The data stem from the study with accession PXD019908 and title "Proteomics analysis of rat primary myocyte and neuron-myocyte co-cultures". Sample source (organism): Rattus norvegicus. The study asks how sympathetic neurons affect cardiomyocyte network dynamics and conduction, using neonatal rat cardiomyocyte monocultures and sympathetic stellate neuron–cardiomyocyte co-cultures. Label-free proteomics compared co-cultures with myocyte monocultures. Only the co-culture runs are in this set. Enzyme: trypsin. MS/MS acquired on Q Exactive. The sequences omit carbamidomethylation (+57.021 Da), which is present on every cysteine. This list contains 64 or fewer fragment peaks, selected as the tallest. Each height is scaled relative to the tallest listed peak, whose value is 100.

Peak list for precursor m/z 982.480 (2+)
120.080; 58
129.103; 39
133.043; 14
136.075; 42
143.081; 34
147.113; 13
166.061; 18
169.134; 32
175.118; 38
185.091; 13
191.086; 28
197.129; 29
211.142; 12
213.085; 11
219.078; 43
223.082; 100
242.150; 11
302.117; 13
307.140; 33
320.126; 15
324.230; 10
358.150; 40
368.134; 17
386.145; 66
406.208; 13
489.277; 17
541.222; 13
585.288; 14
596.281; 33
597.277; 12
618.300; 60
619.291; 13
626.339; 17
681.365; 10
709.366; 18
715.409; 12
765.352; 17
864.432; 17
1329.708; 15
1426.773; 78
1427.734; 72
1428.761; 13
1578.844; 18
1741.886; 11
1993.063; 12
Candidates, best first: {"[+27.9949]-HGYPLILYDVFPDVCK": "80%"}
Precursor neutral mass: 1962.945 Da
Fragment annotation: 120.080 is imm F | 129.103 is y(1)-H2O | 133.043 is imm C(cam) | 136.075 is imm Y | 147.113 is y(1) | 166.061 is b(1) | 185.091 is int. PD-CO | 211.142 is int. PL | 213.085 is int. PD | 223.082 is b(2) | 307.140 is y(2) | 324.230 is int. PLI | 358.150 is a(3) | 368.134 is b(3)-H2O | 386.145 is b(3) | 406.208 is y(3) | 596.281 is b(5) | 618.300 is y(5) | 619.291 is y(10)-H2O 2+ | 709.366 is b(6) | 765.352 is y(6) | 864.432 is y(7) | 1578.844 is y(13) | 1741.886 is y(14)